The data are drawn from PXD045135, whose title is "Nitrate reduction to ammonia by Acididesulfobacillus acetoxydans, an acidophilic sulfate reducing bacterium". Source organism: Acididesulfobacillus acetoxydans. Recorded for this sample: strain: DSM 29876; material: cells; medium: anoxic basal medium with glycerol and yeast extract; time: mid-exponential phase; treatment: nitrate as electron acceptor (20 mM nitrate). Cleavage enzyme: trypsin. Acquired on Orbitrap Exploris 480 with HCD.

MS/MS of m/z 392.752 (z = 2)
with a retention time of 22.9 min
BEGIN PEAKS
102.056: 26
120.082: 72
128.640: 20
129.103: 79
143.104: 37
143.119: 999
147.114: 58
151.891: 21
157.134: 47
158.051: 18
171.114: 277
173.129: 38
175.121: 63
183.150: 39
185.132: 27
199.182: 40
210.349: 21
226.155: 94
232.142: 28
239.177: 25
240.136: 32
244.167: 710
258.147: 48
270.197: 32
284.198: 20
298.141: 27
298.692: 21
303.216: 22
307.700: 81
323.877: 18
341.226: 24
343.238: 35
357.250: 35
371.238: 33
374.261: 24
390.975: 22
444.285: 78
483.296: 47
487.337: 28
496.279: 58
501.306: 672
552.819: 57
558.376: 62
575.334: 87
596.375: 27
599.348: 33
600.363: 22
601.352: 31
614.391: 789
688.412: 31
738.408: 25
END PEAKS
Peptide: GLLGSLPK, 0.99
Mods: none; Calculated mass: 783.4854 Da; Explained intensity: 77%; Cleavages seen: 6 of 7; Organism: Acididesulfobacillus acetoxydans; Measured neutral mass: 783.489 Da
Interpreted peaks: 143.119 (a(2)), 614.391 (y(6)), 244.167 (y(2)), 501.306 (y(5)), 171.114 (b(2)), 226.155 (y(2)-H2O), 307.700 (y(6)²⁺), 129.103 (y(1)-H2O), 444.285 (y(4)), 147.114 (y(1)), 258.147 (internal LGS), 483.296 (y(5)-H2O), 357.250 (y(3)), 240.136 (internal LGS-H2O), 596.375 (y(6)-H2O), 298.692 (y(6)-H2O²⁺), 284.198 (b(3))